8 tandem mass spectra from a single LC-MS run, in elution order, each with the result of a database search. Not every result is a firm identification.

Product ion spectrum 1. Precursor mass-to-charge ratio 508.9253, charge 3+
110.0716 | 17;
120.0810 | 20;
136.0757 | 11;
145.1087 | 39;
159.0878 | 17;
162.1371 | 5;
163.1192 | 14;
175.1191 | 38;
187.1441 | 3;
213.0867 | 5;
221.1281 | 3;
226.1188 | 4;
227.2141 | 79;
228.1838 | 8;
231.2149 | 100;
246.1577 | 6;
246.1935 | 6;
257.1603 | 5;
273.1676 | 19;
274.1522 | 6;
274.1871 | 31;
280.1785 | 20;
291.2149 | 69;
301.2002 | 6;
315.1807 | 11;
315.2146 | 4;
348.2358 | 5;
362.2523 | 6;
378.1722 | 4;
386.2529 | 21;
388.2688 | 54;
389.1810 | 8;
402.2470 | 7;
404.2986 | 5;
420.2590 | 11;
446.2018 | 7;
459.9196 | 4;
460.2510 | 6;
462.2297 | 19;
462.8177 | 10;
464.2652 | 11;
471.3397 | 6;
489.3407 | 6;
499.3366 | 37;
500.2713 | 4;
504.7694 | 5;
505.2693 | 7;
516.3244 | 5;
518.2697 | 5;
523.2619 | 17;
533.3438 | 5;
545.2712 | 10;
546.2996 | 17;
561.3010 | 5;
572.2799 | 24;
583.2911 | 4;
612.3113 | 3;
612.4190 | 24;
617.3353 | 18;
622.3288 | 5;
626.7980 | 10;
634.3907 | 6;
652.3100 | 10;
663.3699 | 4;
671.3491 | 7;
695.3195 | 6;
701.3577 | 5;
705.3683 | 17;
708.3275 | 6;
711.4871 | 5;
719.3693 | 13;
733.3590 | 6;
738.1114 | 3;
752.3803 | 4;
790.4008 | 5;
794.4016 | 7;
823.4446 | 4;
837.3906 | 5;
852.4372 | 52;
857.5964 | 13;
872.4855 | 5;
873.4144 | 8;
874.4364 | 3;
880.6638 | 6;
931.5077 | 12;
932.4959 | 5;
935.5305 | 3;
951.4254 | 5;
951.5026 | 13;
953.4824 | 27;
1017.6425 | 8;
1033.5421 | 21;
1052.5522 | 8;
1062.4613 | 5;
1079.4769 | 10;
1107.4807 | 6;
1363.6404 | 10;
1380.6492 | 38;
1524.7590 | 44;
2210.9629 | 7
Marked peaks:
| m/z | ion |
|---|---|
| 175.1191 | y1 |
| 274.1871 | y2 |
| 378.1722 | y6++ |
| 953.4824 | y8 |
| 583.2911 | y10++ |
| 626.7980 | y11++ |
| 273.1676 | b1 |
| 572.2799 | b4 |
| 671.3491 | b5 |
| 257.1603 | y2-NH3 |
| 837.3906 | y7-NH3 |
| 1524.7590 | parent |
| 145.1087 | cleaved tag |
Peptide call: (+144.10)-QSPDVVC(+57.02)IGEVR with a sodium ion in place of a proton (+21.982 Da) (unlocalised) - 40%

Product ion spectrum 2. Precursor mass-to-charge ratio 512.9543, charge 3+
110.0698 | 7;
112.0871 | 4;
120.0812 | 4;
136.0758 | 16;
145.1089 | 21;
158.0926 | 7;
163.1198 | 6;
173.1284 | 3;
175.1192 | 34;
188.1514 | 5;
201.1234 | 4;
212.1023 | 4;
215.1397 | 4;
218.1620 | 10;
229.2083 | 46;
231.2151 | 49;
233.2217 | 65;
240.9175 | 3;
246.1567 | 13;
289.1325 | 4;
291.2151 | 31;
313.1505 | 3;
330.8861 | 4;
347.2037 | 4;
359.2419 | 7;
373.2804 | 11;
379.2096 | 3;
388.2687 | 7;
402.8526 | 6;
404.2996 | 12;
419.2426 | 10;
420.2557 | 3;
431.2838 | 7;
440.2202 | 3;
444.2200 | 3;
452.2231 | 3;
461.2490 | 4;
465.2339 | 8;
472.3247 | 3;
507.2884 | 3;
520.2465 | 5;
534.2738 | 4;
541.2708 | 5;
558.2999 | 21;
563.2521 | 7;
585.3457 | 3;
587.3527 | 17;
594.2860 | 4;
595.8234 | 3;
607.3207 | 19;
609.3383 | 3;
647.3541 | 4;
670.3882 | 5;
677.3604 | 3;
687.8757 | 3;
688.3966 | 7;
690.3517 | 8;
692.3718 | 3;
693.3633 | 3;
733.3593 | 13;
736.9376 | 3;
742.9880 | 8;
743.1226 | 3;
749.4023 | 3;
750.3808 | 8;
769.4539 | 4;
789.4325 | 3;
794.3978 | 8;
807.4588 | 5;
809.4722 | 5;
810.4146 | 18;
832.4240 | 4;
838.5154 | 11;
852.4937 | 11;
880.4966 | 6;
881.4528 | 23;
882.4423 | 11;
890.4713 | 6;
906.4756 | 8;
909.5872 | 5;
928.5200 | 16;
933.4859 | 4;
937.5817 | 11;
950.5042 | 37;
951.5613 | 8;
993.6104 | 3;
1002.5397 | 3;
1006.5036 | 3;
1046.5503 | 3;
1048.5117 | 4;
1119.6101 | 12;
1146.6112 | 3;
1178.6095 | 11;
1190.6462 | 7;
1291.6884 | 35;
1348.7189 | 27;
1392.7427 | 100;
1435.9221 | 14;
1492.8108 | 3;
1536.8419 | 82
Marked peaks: none made
Peptide call: unknown

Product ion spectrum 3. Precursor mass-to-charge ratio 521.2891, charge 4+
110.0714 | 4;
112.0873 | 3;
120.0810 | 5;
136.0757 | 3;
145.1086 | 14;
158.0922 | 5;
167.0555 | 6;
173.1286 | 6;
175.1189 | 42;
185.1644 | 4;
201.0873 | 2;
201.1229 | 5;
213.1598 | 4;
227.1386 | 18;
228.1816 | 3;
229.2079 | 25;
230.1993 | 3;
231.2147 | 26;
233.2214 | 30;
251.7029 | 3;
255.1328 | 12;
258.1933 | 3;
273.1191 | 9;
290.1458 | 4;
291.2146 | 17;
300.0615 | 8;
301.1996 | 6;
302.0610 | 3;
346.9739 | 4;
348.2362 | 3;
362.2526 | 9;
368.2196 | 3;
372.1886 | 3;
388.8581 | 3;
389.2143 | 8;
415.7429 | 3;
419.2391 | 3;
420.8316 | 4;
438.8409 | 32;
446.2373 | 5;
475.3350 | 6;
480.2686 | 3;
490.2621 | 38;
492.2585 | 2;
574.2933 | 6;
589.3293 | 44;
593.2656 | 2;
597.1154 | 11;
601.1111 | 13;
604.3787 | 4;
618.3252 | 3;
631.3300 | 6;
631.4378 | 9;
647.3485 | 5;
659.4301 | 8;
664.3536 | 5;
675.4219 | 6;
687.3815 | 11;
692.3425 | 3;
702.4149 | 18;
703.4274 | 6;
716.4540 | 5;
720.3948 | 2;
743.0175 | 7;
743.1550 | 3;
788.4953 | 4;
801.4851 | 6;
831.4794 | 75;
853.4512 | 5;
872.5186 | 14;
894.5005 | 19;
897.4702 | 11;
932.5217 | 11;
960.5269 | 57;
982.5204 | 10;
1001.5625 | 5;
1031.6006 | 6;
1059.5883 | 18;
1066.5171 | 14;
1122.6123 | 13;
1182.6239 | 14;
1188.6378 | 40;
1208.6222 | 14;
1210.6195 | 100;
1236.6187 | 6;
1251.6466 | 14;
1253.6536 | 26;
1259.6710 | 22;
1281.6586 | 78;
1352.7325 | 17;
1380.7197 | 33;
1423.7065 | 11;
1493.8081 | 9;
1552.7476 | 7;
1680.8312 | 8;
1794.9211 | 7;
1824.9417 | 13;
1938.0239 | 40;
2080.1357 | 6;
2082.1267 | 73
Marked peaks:
| m/z | ion |
|---|---|
| 175.1189 | y1 |
| 290.1458 | y2 |
| 389.2143 | y3 |
| 490.2621 | y4 |
| 589.3293 | y5 |
| 702.4149 | y6 |
| 801.4851 | y7 |
| 872.5186 | y8 |
| 1122.6123 | y10 |
| 1251.6466 | y11 |
| 1423.7065 | y13 |
| 1552.7476 | y14 |
| 1824.9417 | y15 |
| 258.1933 | b1 |
| 659.4301 | b3 |
| 716.4540 | b4 |
| 831.4794 | b5 |
| 960.5269 | b6 |
| 1059.5883 | b7 |
| 1210.6195 | b8 |
| 1281.6586 | b9 |
| 1380.7197 | b10 |
| 1493.8081 | b11 |
| 158.0922 | y1-NH3 |
| 273.1191 | y2-NH3 |
| 372.1886 | y3-NH3 |
| 230.1993 | a1 |
| 631.4378 | a3 |
| 1031.6006 | a7 |
| 1182.6239 | a8 |
| 1253.6536 | a9 |
| 1352.7325 | a10 |
| 2082.1267 | parent |
| 173.1286 | int. VT-CO |
| 185.1644 | int. VI-CO |
| 201.1229 | int. VT |
| 213.1598 | int. VI |
| 574.2933 | int. K(+144.10)EGD |
| 112.0873 | immonium R-NH3 |
| 145.1086 | cleaved tag |
Peptide call: (+144.10)-LK(+144.10)EGDEVEAVIVTVDR, carrying a sodium ion in place of a proton (+21.982 Da) at an undetermined site - 90%

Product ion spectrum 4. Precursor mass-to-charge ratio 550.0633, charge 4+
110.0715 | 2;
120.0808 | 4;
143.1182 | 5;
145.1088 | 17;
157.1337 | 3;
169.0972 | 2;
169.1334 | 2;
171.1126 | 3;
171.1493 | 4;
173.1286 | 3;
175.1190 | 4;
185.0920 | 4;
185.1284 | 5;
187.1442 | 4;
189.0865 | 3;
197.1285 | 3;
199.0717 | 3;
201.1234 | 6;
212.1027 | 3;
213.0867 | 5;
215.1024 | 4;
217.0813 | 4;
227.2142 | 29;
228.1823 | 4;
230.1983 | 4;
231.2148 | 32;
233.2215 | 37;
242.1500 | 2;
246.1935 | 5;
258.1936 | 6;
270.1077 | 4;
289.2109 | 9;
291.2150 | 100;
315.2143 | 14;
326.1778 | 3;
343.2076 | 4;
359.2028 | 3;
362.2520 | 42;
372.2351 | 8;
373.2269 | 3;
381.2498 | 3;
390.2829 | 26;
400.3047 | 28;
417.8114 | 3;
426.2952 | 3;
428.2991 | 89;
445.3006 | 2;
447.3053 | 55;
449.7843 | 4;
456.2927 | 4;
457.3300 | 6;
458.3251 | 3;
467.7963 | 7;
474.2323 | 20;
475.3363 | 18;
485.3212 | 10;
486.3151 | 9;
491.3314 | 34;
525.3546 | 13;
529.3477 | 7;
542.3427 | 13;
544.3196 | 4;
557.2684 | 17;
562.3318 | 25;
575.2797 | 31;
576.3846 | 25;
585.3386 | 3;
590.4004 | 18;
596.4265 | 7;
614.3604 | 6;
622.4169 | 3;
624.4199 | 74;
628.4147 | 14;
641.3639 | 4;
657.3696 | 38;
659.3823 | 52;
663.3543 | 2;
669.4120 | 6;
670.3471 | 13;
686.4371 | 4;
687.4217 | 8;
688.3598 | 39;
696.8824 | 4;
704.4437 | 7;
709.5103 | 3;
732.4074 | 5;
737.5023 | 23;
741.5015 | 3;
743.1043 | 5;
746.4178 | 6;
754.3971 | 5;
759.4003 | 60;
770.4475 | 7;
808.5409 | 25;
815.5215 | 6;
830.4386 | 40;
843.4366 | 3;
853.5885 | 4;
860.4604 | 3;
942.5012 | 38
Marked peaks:
| m/z | ion |
|---|---|
| 291.2150 | y1 |
| 390.2829 | y2 |
| 447.3053 | y3 |
| 562.3318 | y4 |
| 659.3823 | y5 |
| 746.4178 | y6 |
| 860.4604 | y7 |
| 258.1936 | b1 |
| 315.2143 | b2 |
| 428.2991 | b3 |
| 525.3546 | b4 |
| 624.4199 | b5 |
| 737.5023 | b6 |
| 808.5409 | b7 |
| 544.3196 | y4-H2O |
| 843.4366 | y7-NH3 |
| 230.1983 | a1 |
| 400.3047 | a3 |
| 596.4265 | a5 |
| 709.5103 | a6 |
| 270.1077 | int. PDG |
| 381.2498 | int. PVIA |
| 145.1088 | cleaved tag |
Peptide call: (+144.10)-LGIPVIAVVDTN(+0.98)NSPDGVK(+144.10) - 75%; alternatively (+144.10)-LGIPVIAVVDTNN(+0.98)SPDGVK(+144.10) - 10%
Source protein: Small ribosomal subunit protein uS2 (rpsB, Q5F5F3)

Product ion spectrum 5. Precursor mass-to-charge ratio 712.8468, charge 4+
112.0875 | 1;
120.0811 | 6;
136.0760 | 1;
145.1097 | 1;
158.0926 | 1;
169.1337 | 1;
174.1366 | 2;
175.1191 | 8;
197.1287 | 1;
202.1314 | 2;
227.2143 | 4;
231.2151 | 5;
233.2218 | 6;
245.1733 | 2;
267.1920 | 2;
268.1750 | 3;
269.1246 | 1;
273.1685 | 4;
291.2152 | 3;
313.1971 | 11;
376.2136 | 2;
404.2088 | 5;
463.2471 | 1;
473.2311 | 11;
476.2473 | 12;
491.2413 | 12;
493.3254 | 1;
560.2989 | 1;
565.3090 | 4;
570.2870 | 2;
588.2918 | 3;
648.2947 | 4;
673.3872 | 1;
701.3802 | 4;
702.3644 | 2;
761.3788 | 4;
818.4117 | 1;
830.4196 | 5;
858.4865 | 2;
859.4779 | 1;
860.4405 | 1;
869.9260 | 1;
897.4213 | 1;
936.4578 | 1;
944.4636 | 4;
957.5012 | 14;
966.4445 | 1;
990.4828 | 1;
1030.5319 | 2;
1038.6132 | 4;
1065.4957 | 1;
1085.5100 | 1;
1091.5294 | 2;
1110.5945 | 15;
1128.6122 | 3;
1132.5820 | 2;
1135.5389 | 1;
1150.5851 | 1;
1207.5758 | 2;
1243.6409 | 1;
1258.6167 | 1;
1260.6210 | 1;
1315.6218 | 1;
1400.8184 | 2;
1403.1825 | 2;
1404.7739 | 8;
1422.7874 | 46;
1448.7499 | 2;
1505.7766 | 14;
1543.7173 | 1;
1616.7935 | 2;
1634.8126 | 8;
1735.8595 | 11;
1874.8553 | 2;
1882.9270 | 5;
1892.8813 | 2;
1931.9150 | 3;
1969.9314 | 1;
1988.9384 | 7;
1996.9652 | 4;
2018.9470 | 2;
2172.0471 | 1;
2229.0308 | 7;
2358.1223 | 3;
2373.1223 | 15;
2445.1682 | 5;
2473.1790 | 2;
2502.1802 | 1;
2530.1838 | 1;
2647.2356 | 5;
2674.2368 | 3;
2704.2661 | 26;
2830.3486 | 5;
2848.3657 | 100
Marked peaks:
| m/z | ion |
|---|---|
| 175.1191 | y1 |
| 476.2473 | y4 |
| 648.2947 | y6 |
| 761.3788 | y7 |
| 860.4405 | y8 |
| 957.5012 | y9 |
| 1448.7499 | y13 |
| 1505.7766 | y14 |
| 1634.8126 | y15 |
| 1735.8595 | y16 |
| 1882.9270 | y17 |
| 1996.9652 | y18 |
| 2358.1223 | y21 |
| 2445.1682 | y22 |
| 2647.2356 | y24 |
| 202.1314 | b1 |
| 273.1685 | b2 |
| 404.2088 | b3 |
| 491.2413 | b4 |
| 588.2918 | b5 |
| 701.3802 | b6 |
| 966.4445 | b8 |
| 1988.9384 | b17 |
| 2373.1223 | b21 |
| 2674.2368 | b24 |
| 158.0926 | y1-NH3 |
| 1243.6409 | y11-NH3 |
| 1616.7935 | y15-H2O |
| 990.4828 | y18-NH3++ |
| 1065.4957 | y19-H2O++ |
| 1315.6218 | y24-NH3++ |
| 473.2311 | b4-H2O |
| 570.2870 | b5-H2O |
| 1874.8553 | b16-NH3 |
| 174.1366 | a1 |
| 245.1733 | a2 |
| 376.2136 | a3 |
| 463.2471 | a4 |
| 560.2989 | a5 |
| 673.3872 | a6 |
| 2848.3657 | parent |
| 112.0875 | immonium R-NH3 |
| 120.0811 | immonium F |
| 145.1097 | cleaved tag |
Peptide call: (+144.10)-GAMSPLENFTEGSTFRPVIGDTAER plus a sodium ion in place of a proton (+21.982 Da), site not determined - 90%

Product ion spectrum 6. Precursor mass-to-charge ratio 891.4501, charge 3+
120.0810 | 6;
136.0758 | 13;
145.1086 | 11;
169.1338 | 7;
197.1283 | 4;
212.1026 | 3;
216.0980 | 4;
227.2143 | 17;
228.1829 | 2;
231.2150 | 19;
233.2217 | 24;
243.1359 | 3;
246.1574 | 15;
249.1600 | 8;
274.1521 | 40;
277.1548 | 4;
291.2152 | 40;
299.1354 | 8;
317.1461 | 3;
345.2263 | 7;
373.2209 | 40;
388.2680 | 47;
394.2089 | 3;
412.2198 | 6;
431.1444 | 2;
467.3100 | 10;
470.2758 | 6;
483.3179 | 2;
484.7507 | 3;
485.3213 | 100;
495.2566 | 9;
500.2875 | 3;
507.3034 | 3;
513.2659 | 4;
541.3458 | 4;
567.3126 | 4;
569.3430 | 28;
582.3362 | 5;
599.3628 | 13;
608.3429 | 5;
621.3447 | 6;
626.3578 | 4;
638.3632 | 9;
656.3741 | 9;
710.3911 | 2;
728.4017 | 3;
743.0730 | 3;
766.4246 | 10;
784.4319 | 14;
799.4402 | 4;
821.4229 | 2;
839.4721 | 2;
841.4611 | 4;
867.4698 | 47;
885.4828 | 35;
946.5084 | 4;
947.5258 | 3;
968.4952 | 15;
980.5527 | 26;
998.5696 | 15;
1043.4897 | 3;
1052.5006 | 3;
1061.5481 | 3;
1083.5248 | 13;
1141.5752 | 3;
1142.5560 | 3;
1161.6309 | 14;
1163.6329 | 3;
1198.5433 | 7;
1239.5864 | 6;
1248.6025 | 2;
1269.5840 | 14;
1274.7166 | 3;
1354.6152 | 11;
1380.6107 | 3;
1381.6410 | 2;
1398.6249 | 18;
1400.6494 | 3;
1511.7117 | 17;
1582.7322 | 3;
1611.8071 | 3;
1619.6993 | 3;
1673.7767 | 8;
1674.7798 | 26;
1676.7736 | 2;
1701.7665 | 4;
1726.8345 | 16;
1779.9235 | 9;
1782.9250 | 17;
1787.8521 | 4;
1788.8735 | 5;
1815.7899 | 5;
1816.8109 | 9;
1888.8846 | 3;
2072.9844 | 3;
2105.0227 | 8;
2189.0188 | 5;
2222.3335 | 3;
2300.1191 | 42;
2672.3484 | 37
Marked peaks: none made
Peptide call: not identified

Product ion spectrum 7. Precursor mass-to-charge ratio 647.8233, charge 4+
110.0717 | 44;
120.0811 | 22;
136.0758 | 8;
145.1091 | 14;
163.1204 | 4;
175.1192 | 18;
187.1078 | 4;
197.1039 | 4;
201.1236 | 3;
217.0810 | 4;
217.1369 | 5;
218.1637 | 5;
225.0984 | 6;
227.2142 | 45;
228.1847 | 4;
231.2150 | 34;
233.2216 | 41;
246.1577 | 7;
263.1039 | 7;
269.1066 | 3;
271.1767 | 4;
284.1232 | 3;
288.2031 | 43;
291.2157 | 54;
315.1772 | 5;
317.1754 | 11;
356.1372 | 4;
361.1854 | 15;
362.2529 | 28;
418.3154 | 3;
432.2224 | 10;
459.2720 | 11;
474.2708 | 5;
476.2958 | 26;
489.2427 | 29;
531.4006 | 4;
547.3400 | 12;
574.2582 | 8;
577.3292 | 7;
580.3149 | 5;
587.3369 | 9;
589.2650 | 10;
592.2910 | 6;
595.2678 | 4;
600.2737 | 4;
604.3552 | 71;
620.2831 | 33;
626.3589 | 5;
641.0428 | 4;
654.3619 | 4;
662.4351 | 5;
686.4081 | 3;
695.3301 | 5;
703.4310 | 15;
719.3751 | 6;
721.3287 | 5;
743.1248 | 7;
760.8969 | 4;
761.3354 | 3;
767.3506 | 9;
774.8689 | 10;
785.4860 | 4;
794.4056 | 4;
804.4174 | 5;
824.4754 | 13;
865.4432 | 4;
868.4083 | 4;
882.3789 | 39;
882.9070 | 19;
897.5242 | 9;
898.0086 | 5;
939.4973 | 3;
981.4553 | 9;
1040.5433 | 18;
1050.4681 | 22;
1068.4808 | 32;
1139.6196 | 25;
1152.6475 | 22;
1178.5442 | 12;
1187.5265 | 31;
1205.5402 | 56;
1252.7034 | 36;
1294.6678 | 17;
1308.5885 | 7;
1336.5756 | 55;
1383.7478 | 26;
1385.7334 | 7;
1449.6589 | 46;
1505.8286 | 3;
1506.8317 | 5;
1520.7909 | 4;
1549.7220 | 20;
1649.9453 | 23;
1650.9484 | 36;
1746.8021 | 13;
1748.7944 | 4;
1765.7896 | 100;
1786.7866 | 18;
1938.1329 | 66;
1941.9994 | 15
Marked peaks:
| m/z | ion |
|---|---|
| 291.2157 | y1 |
| 362.2529 | y2 |
| 476.2958 | y3 |
| 547.3400 | y4 |
| 604.3552 | y5 |
| 703.4310 | y6 |
| 939.4973 | y8 |
| 1040.5433 | y9 |
| 1139.6196 | y10 |
| 1252.7034 | y11 |
| 1383.7478 | y12 |
| 1520.7909 | y13 |
| 760.8969 | y13++ |
| 804.4174 | y14++ |
| 246.1577 | b1 |
| 361.1854 | b2 |
| 432.2224 | b3 |
| 489.2427 | b4 |
| 620.2831 | b5 |
| 767.3506 | b6 |
| 882.3789 | b7 |
| 981.4553 | b8 |
| 1068.4808 | b9 |
| 1205.5402 | b10 |
| 1336.5756 | b11 |
| 1449.6589 | b12 |
| 774.8689 | b13++ |
| 1786.7866 | b15 |
| 459.2720 | y3-NH3 |
| 1050.4681 | b9-H2O |
| 1187.5265 | b10-H2O |
| 218.1637 | a1 |
| 592.2910 | a5 |
| 1308.5885 | a11 |
| 187.1078 | int. VS |
| 197.1039 | int. SH-CO |
| 201.1236 | int. VT |
| 225.0984 | int. SH |
| 263.1039 | int. FD |
| 269.1066 | int. HM |
| 356.1372 | int. SHM |
| 110.0717 | immonium H |
| 120.0811 | immonium F |
| 145.1091 | cleaved tag |
Peptide call: (+144.10)-TDAGMFDVSHMLVTDVVGANAK(+144.10) plus a sodium ion in place of a proton (+21.982 Da), site not determined - 90%

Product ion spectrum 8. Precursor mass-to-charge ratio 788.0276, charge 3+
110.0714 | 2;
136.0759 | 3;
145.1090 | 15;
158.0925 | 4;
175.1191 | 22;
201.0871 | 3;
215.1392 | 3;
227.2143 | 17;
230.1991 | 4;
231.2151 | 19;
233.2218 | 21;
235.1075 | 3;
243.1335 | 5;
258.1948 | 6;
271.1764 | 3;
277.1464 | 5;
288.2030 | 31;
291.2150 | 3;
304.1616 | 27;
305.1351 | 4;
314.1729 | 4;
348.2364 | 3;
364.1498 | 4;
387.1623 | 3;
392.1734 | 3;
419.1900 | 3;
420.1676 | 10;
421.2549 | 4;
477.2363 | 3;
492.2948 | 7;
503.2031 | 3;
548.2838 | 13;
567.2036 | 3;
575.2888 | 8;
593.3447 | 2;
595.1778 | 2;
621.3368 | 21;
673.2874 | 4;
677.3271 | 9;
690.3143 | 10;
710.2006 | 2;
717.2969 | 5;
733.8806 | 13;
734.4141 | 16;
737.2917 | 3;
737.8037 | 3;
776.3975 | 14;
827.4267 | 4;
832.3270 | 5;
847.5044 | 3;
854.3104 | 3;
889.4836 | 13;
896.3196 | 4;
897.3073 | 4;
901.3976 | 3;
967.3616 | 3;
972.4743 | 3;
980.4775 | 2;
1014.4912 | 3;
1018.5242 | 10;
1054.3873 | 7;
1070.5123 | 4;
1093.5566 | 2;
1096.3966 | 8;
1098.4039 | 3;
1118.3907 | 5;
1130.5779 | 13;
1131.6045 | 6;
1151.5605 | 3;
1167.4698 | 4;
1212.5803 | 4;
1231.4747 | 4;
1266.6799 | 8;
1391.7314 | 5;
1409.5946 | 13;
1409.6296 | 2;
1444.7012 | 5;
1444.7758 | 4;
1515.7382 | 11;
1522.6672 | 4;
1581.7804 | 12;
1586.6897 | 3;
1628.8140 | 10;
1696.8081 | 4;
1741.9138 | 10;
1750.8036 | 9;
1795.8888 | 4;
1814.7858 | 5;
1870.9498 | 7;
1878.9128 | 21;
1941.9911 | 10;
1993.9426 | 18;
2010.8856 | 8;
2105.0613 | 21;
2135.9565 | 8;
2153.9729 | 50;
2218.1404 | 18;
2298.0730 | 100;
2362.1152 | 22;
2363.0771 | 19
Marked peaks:
| m/z | ion |
|---|---|
| 175.1191 | y1 |
| 288.2030 | y2 |
| 548.2838 | y4 |
| 677.3271 | y5 |
| 776.3975 | y6 |
| 889.4836 | y7 |
| 1018.5242 | y8 |
| 1131.6045 | y9 |
| 733.8806 | y12++ |
| 1581.7804 | y13 |
| 1696.8081 | y14 |
| 1795.8888 | y15 |
| 305.1351 | b1 |
| 420.1676 | b2 |
| 567.2036 | b3 |
| 896.3196 | b6 |
| 967.3616 | b7 |
| 1118.3907 | b8 |
| 1231.4747 | b9 |
| 1586.6897 | b12 |
| 1814.7858 | b14 |
| 158.0925 | y1-NH3 |
| 271.1764 | y2-NH3 |
| 1878.9128 | y16-CH4SO |
| 1993.9426 | y17-CH4SO |
| 503.2031 | b3-CH4SO |
| 717.2969 | b5-CH4SO |
| 832.3270 | b6-CH4SO |
| 1054.3873 | b8-CH4SO |
| 1167.4698 | b9-CH4SO |
| 1409.5946 | b11-CH4SO |
| 1750.8036 | b14-CH4SO |
| 2010.8856 | b16-CH4SO |
| 277.1464 | a1 |
| 392.1734 | a2 |
| 145.1090 | cleaved tag |
Peptide call: (+144.10)-C(+57.02)DM(+15.99)VDDAELLELVEMEIR, carrying a sodium ion in place of a proton (+21.982 Da) at an undetermined site - 90%
Source protein: Elongation factor Tu (tuf1, Q5F5Q8)

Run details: The sample was prepared from Neisseria gonorrhoeae. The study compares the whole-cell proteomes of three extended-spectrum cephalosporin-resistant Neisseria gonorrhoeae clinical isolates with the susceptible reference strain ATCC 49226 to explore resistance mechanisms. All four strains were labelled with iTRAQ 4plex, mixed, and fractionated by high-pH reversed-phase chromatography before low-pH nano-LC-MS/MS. Cells grown 20 h on GC agar, lysed in urea/SDS with sonication, reduced, alkylated, acetone-precipitated, trypsin-digested, iTRAQ 4plex labelled and pooled; high-pH RP fractionation into 12 fractions; nano-LC C18 on Q Exactive. Sample details: material: cells; medium: GC agar; time: 20 h growth; extract: whole-cell lysate, tryptic peptides; itraq channels: reference strain ATCC 49226 (114) and three cephalosporin-resistant clinical isolates (115, 116, 117). enzyme=trypsin. Tandem mass spectra were obtained on Q Exactive.